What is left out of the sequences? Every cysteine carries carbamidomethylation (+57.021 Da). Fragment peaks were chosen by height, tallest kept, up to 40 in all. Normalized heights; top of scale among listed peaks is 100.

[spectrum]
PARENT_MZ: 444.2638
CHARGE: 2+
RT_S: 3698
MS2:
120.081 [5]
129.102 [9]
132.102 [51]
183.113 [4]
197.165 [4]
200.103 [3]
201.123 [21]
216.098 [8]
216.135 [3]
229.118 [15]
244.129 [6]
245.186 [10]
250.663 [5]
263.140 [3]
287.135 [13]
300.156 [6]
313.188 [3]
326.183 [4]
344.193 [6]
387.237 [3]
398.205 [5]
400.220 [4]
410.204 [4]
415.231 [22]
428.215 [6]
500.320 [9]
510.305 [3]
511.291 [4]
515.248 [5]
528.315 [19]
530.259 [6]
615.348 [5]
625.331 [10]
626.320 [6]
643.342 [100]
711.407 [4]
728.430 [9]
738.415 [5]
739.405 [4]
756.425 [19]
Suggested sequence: KSQAIDLL, confident, 99%
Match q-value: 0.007
Protein match: Isoform RTN1-C of Reticulon-1 (RTN1, Q16799-3)
Organism: Homo sapiens
Residues the ladder does not order: K1-S2
Marked peaks: 132.102 (y1); 200.103 (int. QA); 201.123 (int. ID-CO); 216.098 (int. SQ); 216.135 (b2); 229.118 (int. ID); 245.186 (y2); 287.135 (int. SQA); 300.156 (int. AID); 313.188 (int. QAI); 326.183 (b3-H2O); 344.193 (b3); 387.237 (a4); 398.205 (b4-NH3); 400.220 (int. SQAI); 415.231 (b4); 428.215 (int. QAID); 500.320 (a5); 510.305 (b5-H2O); 511.291 (b5-NH3); 528.315 (b5); 615.348 (a6); 625.331 (b6-H2O); 626.320 (b6-NH3); 643.342 (b6); 728.430 (a7); 738.415 (b7-H2O); 739.405 (b7-NH3); 756.425 (b7)

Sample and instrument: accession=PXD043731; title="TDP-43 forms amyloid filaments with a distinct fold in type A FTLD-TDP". Organism: Homo sapiens. The proteins underwent chymotrypsin digestion. The instrument was Orbitrap Eclipse, and the fragmentation method was HCD.